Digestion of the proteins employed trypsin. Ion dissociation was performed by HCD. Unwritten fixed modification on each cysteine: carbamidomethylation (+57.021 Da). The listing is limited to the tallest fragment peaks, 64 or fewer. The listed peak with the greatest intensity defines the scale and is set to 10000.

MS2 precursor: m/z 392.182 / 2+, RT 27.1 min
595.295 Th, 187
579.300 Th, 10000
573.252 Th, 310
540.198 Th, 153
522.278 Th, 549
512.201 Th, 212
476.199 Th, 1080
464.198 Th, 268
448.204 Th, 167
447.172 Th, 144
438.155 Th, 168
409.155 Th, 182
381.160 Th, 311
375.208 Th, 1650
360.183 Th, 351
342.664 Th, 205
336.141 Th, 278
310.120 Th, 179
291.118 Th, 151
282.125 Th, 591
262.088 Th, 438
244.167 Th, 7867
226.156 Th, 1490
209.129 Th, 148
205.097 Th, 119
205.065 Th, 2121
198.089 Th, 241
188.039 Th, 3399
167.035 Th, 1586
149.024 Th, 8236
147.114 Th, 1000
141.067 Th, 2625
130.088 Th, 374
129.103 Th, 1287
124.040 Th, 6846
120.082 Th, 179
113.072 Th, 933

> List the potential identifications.
  GM[Oxidation]GFMPK | high, 99%

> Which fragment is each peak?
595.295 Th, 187 n/a
579.300 Th, 10000 y5+
573.252 Th, 310 b6-CH4SO+
540.198 Th, 153 b5+
522.278 Th, 549 y4+
512.201 Th, 212 a5+
476.199 Th, 1080 b5-CH4SO+
464.198 Th, 268 n/a
448.204 Th, 167 n/a
447.172 Th, 144 n/a
438.155 Th, 168 n/a
409.155 Th, 182 b4+
381.160 Th, 311 a4+
375.208 Th, 1650 y3+
360.183 Th, 351 prec-CH4SO++
342.664 Th, 205 n/a
336.141 Th, 278 internal GFM
310.120 Th, 179 n/a
291.118 Th, 151 n/a
282.125 Th, 591 n/a
262.088 Th, 438 b3+
244.167 Th, 7867 y2+
226.156 Th, 1490 y2-H2O+
209.129 Th, 148 n/a
205.097 Th, 119 internal GF
205.065 Th, 2121 b2+
198.089 Th, 241 b3-CH4SO+
188.039 Th, 3399 n/a
167.035 Th, 1586 n/a
149.024 Th, 8236 n/a
147.114 Th, 1000 y1+
141.067 Th, 2625 b2-CH4SO+
130.088 Th, 374 y1-NH3+
129.103 Th, 1287 y1-H2O+
124.040 Th, 6846 n/a
120.082 Th, 179 Imm-F
113.072 Th, 933 n/a

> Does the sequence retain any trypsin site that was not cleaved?
None present.

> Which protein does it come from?
Coronin-6 (CORO6, Q6QEF8), residues 317 to 323.

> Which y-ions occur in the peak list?
y1, y2, y3, y4 and y5.

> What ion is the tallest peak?
m/z 579.300: y5+, the last 5 residues (GFMPK), charge 1+.